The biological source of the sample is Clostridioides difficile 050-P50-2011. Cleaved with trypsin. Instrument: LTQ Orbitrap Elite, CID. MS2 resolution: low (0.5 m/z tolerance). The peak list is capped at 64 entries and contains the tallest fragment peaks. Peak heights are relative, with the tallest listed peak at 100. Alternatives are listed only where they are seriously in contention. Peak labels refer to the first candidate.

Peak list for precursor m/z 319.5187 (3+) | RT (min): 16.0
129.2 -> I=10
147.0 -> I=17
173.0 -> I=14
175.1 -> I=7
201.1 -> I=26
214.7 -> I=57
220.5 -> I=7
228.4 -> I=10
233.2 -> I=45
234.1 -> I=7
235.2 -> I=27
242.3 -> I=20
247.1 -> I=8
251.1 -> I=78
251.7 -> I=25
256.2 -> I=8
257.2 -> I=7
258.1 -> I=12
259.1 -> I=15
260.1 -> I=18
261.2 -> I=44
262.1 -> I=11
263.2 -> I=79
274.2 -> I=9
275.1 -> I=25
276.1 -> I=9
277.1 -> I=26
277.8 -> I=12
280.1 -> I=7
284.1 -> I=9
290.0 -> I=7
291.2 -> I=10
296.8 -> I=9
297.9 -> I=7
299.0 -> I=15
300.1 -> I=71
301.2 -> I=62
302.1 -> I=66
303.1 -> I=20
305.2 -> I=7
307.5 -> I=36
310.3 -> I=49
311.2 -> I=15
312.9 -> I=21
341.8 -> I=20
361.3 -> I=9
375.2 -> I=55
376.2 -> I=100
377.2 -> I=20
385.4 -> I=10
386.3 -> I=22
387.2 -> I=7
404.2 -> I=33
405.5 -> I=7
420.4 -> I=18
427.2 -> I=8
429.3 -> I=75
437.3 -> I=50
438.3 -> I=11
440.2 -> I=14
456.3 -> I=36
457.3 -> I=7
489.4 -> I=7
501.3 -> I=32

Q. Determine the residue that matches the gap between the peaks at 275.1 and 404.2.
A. It works out to 129.1, which fits glutamate (E) (residue mass 129.0).

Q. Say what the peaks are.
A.
147.0	y1 +K
275.1	y2 +Q
404.2	y3 +E
501.3	y4 +P
251.1	y4²⁺
307.5	y5²⁺ +L
429.3	y7²⁺ +KD
456.3	b4
277.1	b5²⁺ +P
341.8	b6²⁺ +E
457.3	b4 isotope

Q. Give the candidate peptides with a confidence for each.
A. VKDLPEQK
Reliability: 0.99

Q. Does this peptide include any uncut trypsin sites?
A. It contains 1, located after K2.

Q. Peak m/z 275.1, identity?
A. The peak at m/z 275.1 belongs to y2, i.e. the last 2 residues (QK), charge 1+.

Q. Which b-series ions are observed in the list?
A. b4, b5 and b6.